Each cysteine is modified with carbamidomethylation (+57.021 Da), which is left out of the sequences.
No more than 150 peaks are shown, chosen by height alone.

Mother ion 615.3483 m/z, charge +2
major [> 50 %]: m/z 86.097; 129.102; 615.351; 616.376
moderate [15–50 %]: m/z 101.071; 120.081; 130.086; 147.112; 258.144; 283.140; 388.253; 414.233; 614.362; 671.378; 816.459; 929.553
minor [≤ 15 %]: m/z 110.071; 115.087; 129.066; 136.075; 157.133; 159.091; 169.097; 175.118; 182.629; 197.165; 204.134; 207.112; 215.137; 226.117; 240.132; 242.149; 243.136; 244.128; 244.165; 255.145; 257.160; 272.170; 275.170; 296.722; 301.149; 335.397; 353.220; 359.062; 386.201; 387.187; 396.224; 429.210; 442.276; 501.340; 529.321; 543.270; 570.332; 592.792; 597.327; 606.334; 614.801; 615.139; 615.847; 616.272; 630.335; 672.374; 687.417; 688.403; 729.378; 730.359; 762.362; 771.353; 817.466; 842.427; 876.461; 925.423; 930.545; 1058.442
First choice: GDKLEWIIQK (0.99)
Chemical formula: C57H92N14O16 | Precursor error: +0.4 ppm | Share of listed intensity explained: 46% | Protein: Ribosomal RNA small subunit methyltransferase E (BATR1942_11030, A0ABN3ZFS1) | Residues: 90-99 | Protein's organism: Bacillus atrophaeus | Order taken from the database: G1-D2
Identified fragments: imm L/I 86.10 | imm Q 101.07 | y1-H2O 129.10 | y1-NH3 130.09 | y1 147.11 | imm W 159.09 | internal-IQ 242.15 | internal-DK 244.13 | y2-H2O 257.16 | y2-NH3 258.14 | y2 275.17 | b3-H2O 283.14 | b3 301.15 | y3 388.25 | b4-H2O 396.22 | b4 414.23 | internal-LEW 429.21 | y4 501.34 | y8++ 529.32 | b5 543.27 | precursor-H2O++ 606.33 | y5 687.42 | y6 816.46 | y6 13C 817.47 | b7 842.43

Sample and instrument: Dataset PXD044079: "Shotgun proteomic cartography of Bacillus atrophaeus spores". Sampled organism(s): Bacillus atrophaeus ATCC 9372. Conditions of this sample: strain: ATCC 9372; material: spores; extract: SDS-PAGE single band, trypsin digest. Digestion was done with trypsin. The instrument used was Q Exactive HF.